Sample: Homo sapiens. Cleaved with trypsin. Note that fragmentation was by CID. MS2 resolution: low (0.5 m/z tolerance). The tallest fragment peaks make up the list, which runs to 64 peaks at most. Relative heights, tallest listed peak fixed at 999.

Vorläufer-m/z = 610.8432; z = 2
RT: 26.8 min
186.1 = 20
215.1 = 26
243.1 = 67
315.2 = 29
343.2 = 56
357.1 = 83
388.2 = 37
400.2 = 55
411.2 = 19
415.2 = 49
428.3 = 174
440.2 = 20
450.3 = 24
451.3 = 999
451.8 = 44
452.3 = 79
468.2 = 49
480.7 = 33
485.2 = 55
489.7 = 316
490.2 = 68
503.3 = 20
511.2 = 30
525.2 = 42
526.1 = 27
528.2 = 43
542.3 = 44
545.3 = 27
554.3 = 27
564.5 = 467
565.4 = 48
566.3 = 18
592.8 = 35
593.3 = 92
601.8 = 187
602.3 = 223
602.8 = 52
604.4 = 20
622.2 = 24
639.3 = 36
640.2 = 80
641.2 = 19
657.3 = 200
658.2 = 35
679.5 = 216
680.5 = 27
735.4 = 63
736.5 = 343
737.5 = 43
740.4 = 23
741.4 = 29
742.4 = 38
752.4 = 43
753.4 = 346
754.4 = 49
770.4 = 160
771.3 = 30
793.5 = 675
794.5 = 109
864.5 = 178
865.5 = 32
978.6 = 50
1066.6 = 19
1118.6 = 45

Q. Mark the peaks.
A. a(2) at 215.1; b(2) at 243.1; b(3) at 357.1; a(4) at 400.2; b(4)-NH3 at 411.2; b(4) at 428.3; y(1) at 451.3; b(5)-NH3 at 468.2; b(5) at 485.2; y(7)^2+ at 489.7; b(6)-NH3 at 525.2; b(6) at 542.3; y(8)^2+ at 554.3; y(2) at 564.5; y(2) iso1 at 565.4; precursor-H2O^2+ at 601.8; b(7)-H2O at 639.3; b(7)-NH3 at 640.2; b(7)-NH3 iso1 at 641.2; b(7) at 657.3; b(7) iso1 at 658.2; y(3) at 679.5; y(3) iso1 at 680.5; y(4) at 736.5; y(4) iso1 at 737.5; b(8)-H2O at 752.4; b(8)-NH3 at 753.4; b(8)-NH3 iso1 at 754.4; b(8) at 770.4; b(8) iso1 at 771.3; y(5) at 793.5; y(5) iso1 at 794.5; y(6) at 864.5; y(6) iso1 at 865.5; y(7) at 978.6

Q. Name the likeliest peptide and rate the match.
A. LENAGGDLK[TMTpro] (prob. 99%)

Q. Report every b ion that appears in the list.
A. b2, b3, b4, b5, b6, b7 and b8.

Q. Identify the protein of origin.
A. GMP synthase [glutamine-hydrolyzing] (GMPS, P49915), residues 10 to 18.

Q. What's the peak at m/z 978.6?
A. The ion observed at m/z 978.6 is y(7). It represents the last 7 residues (NAGGDLK), charge 1+.

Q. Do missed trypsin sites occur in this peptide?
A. Missed cleavages: none.